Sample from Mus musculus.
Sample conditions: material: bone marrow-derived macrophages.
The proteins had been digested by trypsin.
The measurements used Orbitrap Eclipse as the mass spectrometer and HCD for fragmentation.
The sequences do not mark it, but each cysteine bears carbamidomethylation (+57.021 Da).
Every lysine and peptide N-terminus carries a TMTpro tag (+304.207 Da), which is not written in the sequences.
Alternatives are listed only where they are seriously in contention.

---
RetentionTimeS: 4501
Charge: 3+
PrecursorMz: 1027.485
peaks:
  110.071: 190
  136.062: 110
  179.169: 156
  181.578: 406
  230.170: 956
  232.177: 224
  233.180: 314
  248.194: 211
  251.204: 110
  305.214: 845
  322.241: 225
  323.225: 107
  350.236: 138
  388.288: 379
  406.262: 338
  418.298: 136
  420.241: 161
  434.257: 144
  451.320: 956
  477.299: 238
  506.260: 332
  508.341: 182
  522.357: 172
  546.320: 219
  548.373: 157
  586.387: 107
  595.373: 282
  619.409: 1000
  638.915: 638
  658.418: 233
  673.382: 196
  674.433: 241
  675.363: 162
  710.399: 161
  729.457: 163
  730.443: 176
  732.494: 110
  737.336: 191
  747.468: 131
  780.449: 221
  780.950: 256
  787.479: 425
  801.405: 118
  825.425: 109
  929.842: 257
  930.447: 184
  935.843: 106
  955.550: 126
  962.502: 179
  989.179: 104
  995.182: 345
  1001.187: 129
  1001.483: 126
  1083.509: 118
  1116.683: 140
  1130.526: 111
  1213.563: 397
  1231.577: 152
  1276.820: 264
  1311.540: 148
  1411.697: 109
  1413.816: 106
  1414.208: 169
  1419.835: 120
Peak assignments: tag ion 305.214, b1 406.262, y1 451.320, b2 477.299, y2 522.357, b3-H3PO4 546.320, y3 619.409, y6++ 638.915, PKQ internal 658.418, y7++ 674.433, b4-H3PO4 675.363, y4-H2O 729.457, y4-NH3 730.443, y4 747.468, y9++ 787.479, PEAPKQ internal 955.550, y6 1276.820
Potential peptides:
* TAS[Phospho]EGS[Phospho]EAET[Phospho]PEAPKQPAK (0.95)
PTMs: phosphorylation on S3, phosphorylation on S6 and phosphorylation on T10; Calculated monoisotopic mass: 3079.4375 Da; Intensity explained: 40%; Protein match: La-related protein 7 (Larp7, Q05CL8); Position in protein: 251-269; Organism: Mus musculus